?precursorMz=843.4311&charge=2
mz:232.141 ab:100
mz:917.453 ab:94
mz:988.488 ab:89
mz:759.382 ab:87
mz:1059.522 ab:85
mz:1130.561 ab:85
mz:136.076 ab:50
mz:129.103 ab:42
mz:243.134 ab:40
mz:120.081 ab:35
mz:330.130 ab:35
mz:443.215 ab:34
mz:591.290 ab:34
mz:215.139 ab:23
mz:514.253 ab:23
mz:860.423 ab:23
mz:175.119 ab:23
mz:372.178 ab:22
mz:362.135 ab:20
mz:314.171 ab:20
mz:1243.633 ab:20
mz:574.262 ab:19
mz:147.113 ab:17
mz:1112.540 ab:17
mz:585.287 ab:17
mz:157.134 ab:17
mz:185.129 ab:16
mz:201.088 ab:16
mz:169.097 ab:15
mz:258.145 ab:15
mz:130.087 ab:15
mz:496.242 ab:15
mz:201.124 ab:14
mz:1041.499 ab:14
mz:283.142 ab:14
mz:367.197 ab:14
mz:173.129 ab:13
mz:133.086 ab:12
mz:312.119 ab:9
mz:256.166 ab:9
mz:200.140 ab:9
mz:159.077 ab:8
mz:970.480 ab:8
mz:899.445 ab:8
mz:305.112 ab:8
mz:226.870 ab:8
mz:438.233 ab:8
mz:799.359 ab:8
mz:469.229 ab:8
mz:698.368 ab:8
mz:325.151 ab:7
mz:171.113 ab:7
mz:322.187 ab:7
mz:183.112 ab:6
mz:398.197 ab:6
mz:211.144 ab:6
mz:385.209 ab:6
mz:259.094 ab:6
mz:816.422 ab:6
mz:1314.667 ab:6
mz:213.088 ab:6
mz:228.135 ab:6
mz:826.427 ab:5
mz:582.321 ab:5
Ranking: {"IEEALAAAGTPAPFN(deam)GR": 0.98}
Modified residues: deamidation on N15 | Mass error: +3.3 ppm | Share of listed intensity explained: 74% | Backbone bonds with an ion: 12 of 16 | Order not shown by the fragments: I1-E2, P11-A12, P13-N15
Peaks accounted for:
232.14  y2
917.45  y9
988.49  y10
759.38  y7
1059.52  y11
1130.56  y12
243.13  b2
120.08  immonium F
330.13  internal EEA
443.22  b4
591.29  y5
215.14  a2
860.42  y8
175.12  y1
372.18  b3
314.17  internal EAL
1243.63  y13
574.26  y5-NH3
1112.54  y12-H2O
157.13  internal AL-CO
185.13  internal AL
201.09  internal EA
169.10  internal PA
1041.50  y11-H2O
367.20  internal TPAP
312.12  internal EEA-H2O
256.17  internal ALA
159.08  internal GT
970.48  y10-H2O
899.45  y9-H2O
698.37  b7
385.21  internal EALA
259.09  internal EE
1314.67  y14
826.43  b9

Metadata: The proteins were cleaved with trypsin. Source instrument: Q Exactive HF.